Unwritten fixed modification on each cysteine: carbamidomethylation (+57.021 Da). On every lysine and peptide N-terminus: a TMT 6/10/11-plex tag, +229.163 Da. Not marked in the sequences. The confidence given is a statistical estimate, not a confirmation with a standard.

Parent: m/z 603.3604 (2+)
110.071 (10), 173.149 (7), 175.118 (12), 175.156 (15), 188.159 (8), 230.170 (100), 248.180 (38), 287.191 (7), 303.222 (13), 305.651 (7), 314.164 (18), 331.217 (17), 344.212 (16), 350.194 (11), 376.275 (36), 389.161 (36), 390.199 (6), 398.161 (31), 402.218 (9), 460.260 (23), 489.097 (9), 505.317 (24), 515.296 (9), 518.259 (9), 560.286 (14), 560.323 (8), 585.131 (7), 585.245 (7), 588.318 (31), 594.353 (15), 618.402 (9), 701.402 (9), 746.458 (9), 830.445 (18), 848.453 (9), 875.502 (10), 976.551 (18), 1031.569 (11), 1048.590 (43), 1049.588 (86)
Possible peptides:
1. TAADIEK (medium)
What each peak is:
- 230.170: whole tag
- 303.222: a1
- 331.217: b1
- 376.275: y1
- 505.317: y2
- 560.323: a4
- 588.318: b4
- 594.353: p-H2O++
- 618.402: y3
- 701.402: b5
- 830.445: b6
- 875.502: y6

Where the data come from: Digestion was done with trypsin. Data acquired on Orbitrap Fusion Lumos.